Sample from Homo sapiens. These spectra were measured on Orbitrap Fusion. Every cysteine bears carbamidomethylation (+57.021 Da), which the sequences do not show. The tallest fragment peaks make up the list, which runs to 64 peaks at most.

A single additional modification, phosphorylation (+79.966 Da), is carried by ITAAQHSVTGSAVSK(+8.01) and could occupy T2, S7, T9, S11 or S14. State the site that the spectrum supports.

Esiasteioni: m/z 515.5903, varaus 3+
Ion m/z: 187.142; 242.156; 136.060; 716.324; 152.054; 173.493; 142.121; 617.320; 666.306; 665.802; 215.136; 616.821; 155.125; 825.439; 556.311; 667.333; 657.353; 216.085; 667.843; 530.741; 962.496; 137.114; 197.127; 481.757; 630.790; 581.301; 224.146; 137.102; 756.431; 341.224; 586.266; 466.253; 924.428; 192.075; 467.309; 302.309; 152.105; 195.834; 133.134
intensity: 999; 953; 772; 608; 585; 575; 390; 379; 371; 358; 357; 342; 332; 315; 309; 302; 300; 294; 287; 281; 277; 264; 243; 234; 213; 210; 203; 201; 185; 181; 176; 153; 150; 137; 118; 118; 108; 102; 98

Ion evidence (y(7) at 657.353 and y(8) at 756.431) fits S7, not T9. It is S7, and not S11, that fits y(6) at 556.311, y(7) at 657.353 and y(8) at 756.431. Placement on S7 fits b(2) at 215.136, y(10)²⁺ at 530.741 and y(13)²⁺ at 665.802; placement on T2 does not. It sits on S7: ITAAQHS(+79.97)VTGSAVSK(+8.01).

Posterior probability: 98%
Assigned peaks: a(2) (187.142), y(2) (242.156), y(14)²⁺ (716.324), y(13)-H3PO4²⁺ M+1 (617.320), y(13)²⁺ M+1 (666.306), y(13)²⁺ (665.802), b(2) (215.136), y(13)-H3PO4²⁺ (616.821), y(1) (155.125), y(9)-H3PO4 (825.439), y(6) (556.311), y(14)-H3PO4²⁺ (667.333), y(7) (657.353), y(14)-H3PO4²⁺ M+1 (667.843), y(10)²⁺ (530.741), y(10)-H3PO4 (962.496), y(1)-H2O (137.114), b(2)-H2O (197.127), y(10)-H3PO4²⁺ (481.757), y(12)-H3PO4²⁺ (581.301), y(2)-H2O (224.146), y(8) (756.431), y(3) (341.224), y(11)-NH3²⁺ (586.266)